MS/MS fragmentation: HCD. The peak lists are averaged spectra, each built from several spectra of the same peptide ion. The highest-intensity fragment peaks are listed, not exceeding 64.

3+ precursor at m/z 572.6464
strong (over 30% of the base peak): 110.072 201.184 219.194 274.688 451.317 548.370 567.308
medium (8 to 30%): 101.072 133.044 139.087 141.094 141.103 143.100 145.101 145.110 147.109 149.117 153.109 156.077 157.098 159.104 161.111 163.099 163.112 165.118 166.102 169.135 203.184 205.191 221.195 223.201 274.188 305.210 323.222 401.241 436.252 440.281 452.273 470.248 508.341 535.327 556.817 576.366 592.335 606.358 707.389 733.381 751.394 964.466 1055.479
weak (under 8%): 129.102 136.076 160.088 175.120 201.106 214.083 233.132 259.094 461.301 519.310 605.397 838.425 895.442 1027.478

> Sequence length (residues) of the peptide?
Its length is 10 residues.

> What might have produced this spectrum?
{"[iTRAQ8plex]-FDPSSGC[Carbamidomethyl]LPK[iTRAQ8plex]": 0.99}

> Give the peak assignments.
b2 (567.308); y2 (548.370); y1 (451.317); y2++ (274.688); whole tag (305.210); imm(C(cam)) (133.044); b4 (751.394); b7 (1055.479); b4-H2O (733.381); a7 (1027.478); b6 (895.442); b5 (838.425)

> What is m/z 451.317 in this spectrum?
The ion y1 gives the peak at m/z 451.317; it corresponds to the last residue (K), charge 1+.